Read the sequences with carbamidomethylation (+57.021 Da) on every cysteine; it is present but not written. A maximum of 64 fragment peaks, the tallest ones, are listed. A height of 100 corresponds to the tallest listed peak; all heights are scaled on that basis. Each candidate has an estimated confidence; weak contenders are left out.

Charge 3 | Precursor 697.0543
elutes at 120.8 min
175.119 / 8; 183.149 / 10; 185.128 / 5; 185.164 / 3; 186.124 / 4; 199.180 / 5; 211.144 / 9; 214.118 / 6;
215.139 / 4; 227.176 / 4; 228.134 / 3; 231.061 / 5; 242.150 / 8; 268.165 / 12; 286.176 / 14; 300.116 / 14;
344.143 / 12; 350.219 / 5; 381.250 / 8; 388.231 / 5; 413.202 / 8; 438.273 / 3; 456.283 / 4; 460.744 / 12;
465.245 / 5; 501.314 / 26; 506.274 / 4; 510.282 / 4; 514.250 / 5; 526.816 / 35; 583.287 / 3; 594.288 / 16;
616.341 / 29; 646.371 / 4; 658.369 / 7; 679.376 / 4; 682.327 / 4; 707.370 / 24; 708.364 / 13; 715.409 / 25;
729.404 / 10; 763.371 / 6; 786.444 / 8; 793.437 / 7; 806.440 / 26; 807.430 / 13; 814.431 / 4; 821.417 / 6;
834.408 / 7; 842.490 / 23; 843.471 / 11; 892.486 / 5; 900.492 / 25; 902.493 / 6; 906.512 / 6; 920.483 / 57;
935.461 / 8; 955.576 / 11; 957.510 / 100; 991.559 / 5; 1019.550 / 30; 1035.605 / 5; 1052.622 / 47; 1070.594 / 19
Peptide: IVHDELVNVLGGGAVDINVR
Estimated confidence: 0.99
PTMs: none
Chemical formula: C91H153N27O29
Theoretical neutral mass: 2088.1328 Da
Precursor mass error: +4.0 ppm
Bonds covered: 16 of 19
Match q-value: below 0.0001
Protein match: Signal recognition particle protein (ffh, A0A150WJS2)
Organism: Bdellovibrio bacteriovorus
Peak annotations: {"175.119": "y1", "185.164": "a2", "186.124": "internal VN-CO", "214.118": "internal VN", "228.134": "internal IN", "350.219": "b3", "388.231": "y3", "460.744": "b8++", "465.245": "b4", "501.314": "y4", "510.282": "b9++", "594.288": "b5", "616.341": "y5", "679.376": "a6", "707.370": "b6", "715.409": "y6", "786.444": "y7", "806.440": "b7", "843.471": "y8", "892.486": "a8", "900.492": "y9", "920.483": "b8", "957.510": "y10", "991.559": "a9", "1019.550": "b9", "1070.594": "y11"}

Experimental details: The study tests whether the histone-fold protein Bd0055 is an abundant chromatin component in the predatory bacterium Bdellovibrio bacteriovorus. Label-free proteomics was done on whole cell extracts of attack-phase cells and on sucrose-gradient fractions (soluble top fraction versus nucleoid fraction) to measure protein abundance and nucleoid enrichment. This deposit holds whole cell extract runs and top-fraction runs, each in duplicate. The sample: organism: Bdellovibrio bacteriovorus; material: cells; extract: whole cell extract; method: Q Exactive, HCD, 120 min gradient. The digesting enzyme was trypsin. Fragment ions were generated by HCD.